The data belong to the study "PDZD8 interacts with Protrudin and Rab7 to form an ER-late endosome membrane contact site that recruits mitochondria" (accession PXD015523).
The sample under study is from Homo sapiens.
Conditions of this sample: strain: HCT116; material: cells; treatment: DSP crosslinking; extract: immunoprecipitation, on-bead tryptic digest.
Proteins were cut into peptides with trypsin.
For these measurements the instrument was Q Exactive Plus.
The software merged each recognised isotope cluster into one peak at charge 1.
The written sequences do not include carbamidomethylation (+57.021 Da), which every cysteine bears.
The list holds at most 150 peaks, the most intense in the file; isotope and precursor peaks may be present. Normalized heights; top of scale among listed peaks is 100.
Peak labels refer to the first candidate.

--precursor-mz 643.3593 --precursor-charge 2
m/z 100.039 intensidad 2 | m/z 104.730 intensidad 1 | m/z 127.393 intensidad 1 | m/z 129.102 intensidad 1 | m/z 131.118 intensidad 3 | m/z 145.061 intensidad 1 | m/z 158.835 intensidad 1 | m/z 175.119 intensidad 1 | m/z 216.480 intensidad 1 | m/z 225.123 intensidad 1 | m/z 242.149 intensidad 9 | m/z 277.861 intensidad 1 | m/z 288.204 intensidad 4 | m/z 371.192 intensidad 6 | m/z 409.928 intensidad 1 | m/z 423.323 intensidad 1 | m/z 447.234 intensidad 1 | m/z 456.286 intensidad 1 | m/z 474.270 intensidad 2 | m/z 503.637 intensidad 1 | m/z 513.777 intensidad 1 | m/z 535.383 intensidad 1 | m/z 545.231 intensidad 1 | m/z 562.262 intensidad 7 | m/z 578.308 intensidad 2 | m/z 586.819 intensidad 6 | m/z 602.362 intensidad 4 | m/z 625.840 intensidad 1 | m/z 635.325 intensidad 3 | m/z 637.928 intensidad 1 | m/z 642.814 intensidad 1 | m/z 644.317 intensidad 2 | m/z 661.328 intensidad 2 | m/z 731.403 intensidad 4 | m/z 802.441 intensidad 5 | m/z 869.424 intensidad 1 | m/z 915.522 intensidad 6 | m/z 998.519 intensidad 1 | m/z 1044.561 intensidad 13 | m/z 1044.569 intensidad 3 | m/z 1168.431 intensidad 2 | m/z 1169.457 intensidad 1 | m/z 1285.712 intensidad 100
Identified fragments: 175.119 y1; 288.204 y2; 474.270 y4; 602.362 y5; 731.403 y6; 802.441 y7; 915.522 y8; 1044.569 y9; 586.819 y10++; 242.149 b2; 371.192 b3; 998.519 b9; 513.777 y9-H2O++; 578.308 y10-NH3++; 225.123 b2-NH3; 1285.712 prec
First choice: LQELAEKGELR
Probability: 0.99
Also possible: nothing close
Modifications: none
Explained intensity: 76%
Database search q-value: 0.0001
Protein match: Trafficking kinesin-binding protein 1 (TRAK1, Q9UPV9)
Residues: 524-534